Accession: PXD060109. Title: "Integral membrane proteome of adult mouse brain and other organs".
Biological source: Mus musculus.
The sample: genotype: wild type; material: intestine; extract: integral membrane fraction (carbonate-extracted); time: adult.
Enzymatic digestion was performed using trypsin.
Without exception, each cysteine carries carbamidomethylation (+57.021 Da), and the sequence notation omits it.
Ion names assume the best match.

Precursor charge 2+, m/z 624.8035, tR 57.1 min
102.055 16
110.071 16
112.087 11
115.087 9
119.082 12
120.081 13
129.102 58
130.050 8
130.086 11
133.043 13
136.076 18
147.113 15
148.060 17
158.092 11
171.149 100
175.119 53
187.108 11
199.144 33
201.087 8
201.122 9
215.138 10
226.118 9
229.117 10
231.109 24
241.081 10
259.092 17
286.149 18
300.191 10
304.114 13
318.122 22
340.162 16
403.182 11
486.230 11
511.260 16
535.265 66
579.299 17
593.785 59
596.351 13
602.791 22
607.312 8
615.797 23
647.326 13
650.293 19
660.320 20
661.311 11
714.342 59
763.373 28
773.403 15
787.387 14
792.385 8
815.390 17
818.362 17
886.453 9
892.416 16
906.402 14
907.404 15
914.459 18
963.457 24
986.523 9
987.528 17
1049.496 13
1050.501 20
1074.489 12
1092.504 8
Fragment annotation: a1 = 102.055, imm R-NH3 = 112.087, b1 = 130.050, imm C(cam) = 133.043, y1-NH3 = 158.092, y1 = 175.119, b2 = 286.149, y2-NH3 = 318.122, b3-NH3 = 340.162, b4 = 486.230, y4 = 535.265, parent-H2O 2+ = 615.797, y5 = 650.293, b6 = 714.342, y6 = 763.373, b7 = 815.390, y7 = 892.416, b8 = 914.459, y8 = 963.457, b9 = 1074.489
Sequences that fit: {"[+27.9949]-TRAELDTVCR": "low, 60%", "T[+27.9949]RAELDTVCR": "very low, 30%"}
Neutral mass: 1247.592 Da